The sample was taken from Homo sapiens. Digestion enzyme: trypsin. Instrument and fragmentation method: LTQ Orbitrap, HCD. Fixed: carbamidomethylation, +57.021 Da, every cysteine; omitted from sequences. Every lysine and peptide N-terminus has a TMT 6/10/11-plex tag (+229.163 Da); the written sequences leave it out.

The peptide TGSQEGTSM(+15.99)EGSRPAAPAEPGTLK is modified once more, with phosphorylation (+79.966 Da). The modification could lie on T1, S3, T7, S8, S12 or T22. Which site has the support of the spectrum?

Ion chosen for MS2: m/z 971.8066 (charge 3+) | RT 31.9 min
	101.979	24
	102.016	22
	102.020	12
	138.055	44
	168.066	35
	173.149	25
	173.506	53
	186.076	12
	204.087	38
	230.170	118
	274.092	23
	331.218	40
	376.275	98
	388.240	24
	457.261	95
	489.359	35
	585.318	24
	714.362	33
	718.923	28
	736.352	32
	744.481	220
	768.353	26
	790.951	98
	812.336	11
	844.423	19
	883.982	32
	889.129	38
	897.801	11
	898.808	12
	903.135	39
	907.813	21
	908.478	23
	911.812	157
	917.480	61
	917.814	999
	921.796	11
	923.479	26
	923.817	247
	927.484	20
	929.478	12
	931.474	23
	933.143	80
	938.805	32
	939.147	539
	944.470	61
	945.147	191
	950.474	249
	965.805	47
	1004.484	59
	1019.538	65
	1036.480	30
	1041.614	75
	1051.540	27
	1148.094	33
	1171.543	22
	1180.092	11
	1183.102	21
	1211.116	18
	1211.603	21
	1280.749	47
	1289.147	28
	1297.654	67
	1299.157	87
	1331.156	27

Modified at S3: TGS(+79.97)QEGTSM(+15.99)EGSRPAAPAEPGTLK. Localization to S3 is in line with b1 at 331.218 and b2 at 388.240; localization to T1 is not. Agreement with b5 at 812.336, y19^2+ at 1051.540 and y21^2+ at 1180.092 is found for S3 but not for T7. Ion evidence (b5 at 812.336, y19^2+ at 1051.540 and y21^2+ at 1180.092) fits S3, not S8.

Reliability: near certain
Peak labels: y1 = 376.275, y2 = 489.359, y5 = 744.481, y8 = 1041.614, y11 = 1280.749, y12^2+ = 718.923, y14^2+ = 790.951, y19^2+ = 1051.540, y21^2+ = 1180.092, b1 = 331.218, b2 = 388.240, b5 = 812.336, y19-64^2+ = 1019.538, y21-64^2+ = 1148.094, b3-98 = 457.261, b4-98 = 585.318, b5-98 = 714.362, b13-98^2+ = 768.353, b19-98^2+ = 1036.480, prec-98^3+ = 939.147, prec-64^3+ = 950.474, prec-18^3+ = 965.805, tag ion = 230.170